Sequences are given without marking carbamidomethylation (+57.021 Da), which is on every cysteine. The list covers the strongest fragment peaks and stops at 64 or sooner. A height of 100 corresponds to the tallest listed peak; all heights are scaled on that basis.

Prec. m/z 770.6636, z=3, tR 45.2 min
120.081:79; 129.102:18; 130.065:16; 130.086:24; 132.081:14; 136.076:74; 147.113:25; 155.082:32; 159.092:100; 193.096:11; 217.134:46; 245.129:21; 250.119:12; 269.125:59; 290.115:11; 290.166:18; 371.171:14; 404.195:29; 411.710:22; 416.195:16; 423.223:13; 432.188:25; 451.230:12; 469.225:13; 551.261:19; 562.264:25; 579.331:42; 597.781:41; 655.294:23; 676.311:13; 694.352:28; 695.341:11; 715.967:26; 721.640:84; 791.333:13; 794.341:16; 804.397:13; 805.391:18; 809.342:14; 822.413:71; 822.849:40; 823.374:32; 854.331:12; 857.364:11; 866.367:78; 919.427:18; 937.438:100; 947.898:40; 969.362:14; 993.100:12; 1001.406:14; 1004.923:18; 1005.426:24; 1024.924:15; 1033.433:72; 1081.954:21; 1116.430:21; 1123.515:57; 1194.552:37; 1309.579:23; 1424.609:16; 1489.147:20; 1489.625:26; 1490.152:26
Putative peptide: FPGNYSGYDDAWDQDRFEK, confident
Modified residues: none
Monoisotopic mass: 2308.9661 Da
Mass error: +1.2 ppm
Explained intensity: 81%
Residues the ladder does not order: F17-E18
Labelled peaks: 159.092 -> imm. W, 937.438 -> y7, 721.640 -> y18+++, 120.081 -> imm. F, 866.367 -> y14++, 136.076 -> imm. Y, 1033.433 -> y17++, 822.413 -> y6, 269.125 -> int. PGN, 1123.515 -> y8, 217.134 -> a2, 579.331 -> y4, 597.781 -> y9++, 822.849 -> y13++, 947.898 -> y15++, 1194.552 -> y9, 155.082 -> int. PG, 694.352 -> y5, 147.113 -> y1, 432.188 -> int. PGNY, 562.264 -> y8++, 130.086 -> y1-NH3, 1005.426 -> y16++ 13C, 1309.579 -> y10, 655.294 -> y10++, 411.710 -> y6++, 245.129 -> b2, 1116.430 -> b10, 1081.954 -> y18++, 919.427 -> y7-H2O, 129.102 -> y1-H2O, 290.166 -> y4++, 1004.923 -> y16++, 805.391 -> y6-NH3, 1424.609 -> y11, 794.341 -> y12++, 416.195 -> b4, 1024.924 -> y17-NH3++, 1001.406 -> b9, 469.225 -> y7++, 423.223 -> y3, 804.397 -> y6-H2O, 857.364 -> y14-H2O++

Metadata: Sample species: Homo sapiens. MS2 fragmentation method: HCD.